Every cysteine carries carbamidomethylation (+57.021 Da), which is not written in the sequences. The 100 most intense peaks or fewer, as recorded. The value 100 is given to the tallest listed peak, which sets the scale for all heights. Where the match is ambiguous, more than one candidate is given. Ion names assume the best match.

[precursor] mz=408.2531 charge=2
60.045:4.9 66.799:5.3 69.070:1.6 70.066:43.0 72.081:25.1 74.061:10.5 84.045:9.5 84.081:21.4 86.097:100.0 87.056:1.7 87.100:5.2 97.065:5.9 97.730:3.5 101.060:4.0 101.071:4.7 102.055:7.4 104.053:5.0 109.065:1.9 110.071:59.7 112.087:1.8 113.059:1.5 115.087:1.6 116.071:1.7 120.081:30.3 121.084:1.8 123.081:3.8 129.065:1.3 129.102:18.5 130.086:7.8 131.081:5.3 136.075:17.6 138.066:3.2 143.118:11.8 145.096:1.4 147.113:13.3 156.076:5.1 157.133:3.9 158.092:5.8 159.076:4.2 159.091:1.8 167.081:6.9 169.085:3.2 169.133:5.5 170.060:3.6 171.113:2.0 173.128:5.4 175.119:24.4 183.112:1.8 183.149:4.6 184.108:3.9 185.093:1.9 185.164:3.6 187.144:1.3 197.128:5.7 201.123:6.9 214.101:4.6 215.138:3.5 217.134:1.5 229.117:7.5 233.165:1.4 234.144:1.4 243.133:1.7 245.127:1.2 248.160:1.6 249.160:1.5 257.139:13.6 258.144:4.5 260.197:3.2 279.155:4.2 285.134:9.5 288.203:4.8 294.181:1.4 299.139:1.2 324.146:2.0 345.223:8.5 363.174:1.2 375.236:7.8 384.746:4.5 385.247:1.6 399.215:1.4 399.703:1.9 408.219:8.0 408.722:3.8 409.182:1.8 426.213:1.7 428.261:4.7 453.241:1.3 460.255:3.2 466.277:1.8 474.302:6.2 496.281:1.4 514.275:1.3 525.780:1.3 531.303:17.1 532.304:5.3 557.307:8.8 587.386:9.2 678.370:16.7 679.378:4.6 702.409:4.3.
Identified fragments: [(86.097, "L/I immonium"), (72.081, "V immonium"), (175.119, "y1+"), (587.386, "y5+"), (375.236, "y3+"), (229.117, "b2+"), (201.123, "a2+"), (474.302, "y4+"), (158.092, "y1-NH3+"), (87.100, "L/I immonium isotope"), (60.045, "S immonium"), (702.409, "y6+"), (112.087, "R-NH3 immonium"), (245.127, "y2-NH3+")]
Putative peptide: LDLVISR
Estimated confidence: 0.50
Not ruled out: LDLVLSR (0.50)
Mass alone cannot separate the I and L versions.

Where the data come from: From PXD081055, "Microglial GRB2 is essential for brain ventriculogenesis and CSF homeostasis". The sample is from Mus musculus. The sample: material: whole brain; genotype: wild type (Grb2 fl/fl control). The proteins underwent trypsin digestion. The instrument in this experiment was Q Exactive Plus; ions were fragmented by HCD.